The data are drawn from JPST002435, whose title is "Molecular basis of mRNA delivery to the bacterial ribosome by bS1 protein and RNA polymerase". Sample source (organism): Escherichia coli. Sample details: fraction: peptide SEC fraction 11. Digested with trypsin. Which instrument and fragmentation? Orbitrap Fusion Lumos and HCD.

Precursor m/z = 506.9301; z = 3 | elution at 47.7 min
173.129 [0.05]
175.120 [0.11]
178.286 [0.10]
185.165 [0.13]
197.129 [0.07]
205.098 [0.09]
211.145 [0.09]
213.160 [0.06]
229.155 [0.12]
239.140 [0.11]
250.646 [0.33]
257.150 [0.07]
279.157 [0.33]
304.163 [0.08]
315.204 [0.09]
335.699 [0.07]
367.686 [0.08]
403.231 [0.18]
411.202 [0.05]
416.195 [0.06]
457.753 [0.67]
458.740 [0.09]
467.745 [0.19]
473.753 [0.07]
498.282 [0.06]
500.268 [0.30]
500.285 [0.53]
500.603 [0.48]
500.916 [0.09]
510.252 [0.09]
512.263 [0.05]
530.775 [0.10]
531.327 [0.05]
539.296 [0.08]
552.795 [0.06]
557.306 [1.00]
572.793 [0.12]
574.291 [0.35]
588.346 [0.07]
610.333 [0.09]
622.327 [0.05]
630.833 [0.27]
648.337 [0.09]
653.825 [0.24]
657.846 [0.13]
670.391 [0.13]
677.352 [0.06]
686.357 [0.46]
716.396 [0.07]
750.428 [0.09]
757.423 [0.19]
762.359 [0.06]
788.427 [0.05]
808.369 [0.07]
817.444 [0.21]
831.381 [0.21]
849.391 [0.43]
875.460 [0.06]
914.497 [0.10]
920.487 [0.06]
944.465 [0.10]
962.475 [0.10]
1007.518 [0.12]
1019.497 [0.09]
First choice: FGAVHSYSIGPVER
Estimated confidence: 99%
Also possible: n/a
Mods: none; Molecular formula: C69H103N19O20; Error: +3.8 ppm; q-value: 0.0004; Source protein: Uncharacterized HTH-type transcriptional regulator YciT (yciT, P76034); Species: Escherichia coli; Order not shown by the fragments: none
Peak identities:
173.129 [0.05] (unassigned)
175.120 [0.11] (y1)
178.286 [0.10] (unassigned)
185.165 [0.13] (unassigned)
197.129 [0.07] (int(PV))
205.098 [0.09] (b2)
211.145 [0.09] (unassigned)
213.160 [0.06] (unassigned)
229.155 [0.12] (unassigned)
239.140 [0.11] (unassigned)
250.646 [0.33] (y4^2)
257.150 [0.07] (unassigned)
279.157 [0.33] (y5^2)
304.163 [0.08] (y2)
315.204 [0.09] (unassigned)
335.699 [0.07] (y6^2)
367.686 [0.08] (unassigned)
403.231 [0.18] (y3)
411.202 [0.05] (unassigned)
416.195 [0.06] (b8-H2O^2)
457.753 [0.67] (unassigned)
458.740 [0.09] (unassigned)
467.745 [0.19] (unassigned)
473.753 [0.07] (unassigned)
498.282 [0.06] (unassigned)
500.268 [0.30] (unassigned)
500.285 [0.53] (y4)
500.603 [0.48] (unassigned)
500.916 [0.09] (unassigned)
510.252 [0.09] (b10^2)
512.263 [0.05] (b5)
530.775 [0.10] (unassigned)
531.327 [0.05] (unassigned)
539.296 [0.08] (y5-H2O)
552.795 [0.06] (unassigned)
557.306 [1.00] (y5)
572.793 [0.12] (y10^2)
574.291 [0.35] (unassigned)
588.346 [0.07] (unassigned)
610.333 [0.09] (unassigned)
622.327 [0.05] (y11^2)
630.833 [0.27] (unassigned)
648.337 [0.09] (unassigned)
653.825 [0.24] (unassigned)
657.846 [0.13] (y12^2)
670.391 [0.13] (y6)
677.352 [0.06] (y13-H2O^2)
686.357 [0.46] (y13^2)
716.396 [0.07] (unassigned)
750.428 [0.09] (unassigned)
757.423 [0.19] (y7)
762.359 [0.06] (b7)
788.427 [0.05] (unassigned)
808.369 [0.07] (unassigned)
817.444 [0.21] (unassigned)
831.381 [0.21] (b8-H2O)
849.391 [0.43] (b8)
875.460 [0.06] (unassigned)
914.497 [0.10] (unassigned)
920.487 [0.06] (y8)
944.465 [0.10] (b9-H2O)
962.475 [0.10] (b9)
1007.518 [0.12] (y9)
1019.497 [0.09] (b10)